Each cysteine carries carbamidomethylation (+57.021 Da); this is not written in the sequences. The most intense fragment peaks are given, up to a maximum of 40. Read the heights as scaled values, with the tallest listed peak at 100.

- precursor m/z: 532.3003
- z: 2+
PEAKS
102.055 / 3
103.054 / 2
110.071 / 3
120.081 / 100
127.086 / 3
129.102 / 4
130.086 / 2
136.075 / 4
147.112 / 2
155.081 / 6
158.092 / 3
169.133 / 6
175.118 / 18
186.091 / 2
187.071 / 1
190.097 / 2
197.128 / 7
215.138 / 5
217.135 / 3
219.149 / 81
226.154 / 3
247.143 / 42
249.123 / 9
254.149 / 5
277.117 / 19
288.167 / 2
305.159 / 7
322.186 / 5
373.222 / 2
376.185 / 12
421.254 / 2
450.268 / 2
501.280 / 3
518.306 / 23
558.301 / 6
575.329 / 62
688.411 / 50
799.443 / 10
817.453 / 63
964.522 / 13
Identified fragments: none
Proposed peptide: no peptide assigned

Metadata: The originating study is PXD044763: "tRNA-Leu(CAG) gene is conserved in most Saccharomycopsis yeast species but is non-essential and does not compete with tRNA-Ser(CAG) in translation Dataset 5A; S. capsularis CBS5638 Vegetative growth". The sample material stems from Saccharomycopsis capsularis. Conditions of this sample: strain: CBS5638; material: cells; time: 3 days (vegetative growth); medium: YPD agar. The protease used was trypsin. What were the spectra measured on? Q Exactive. The software merged each recognised isotope cluster into one peak at charge 1.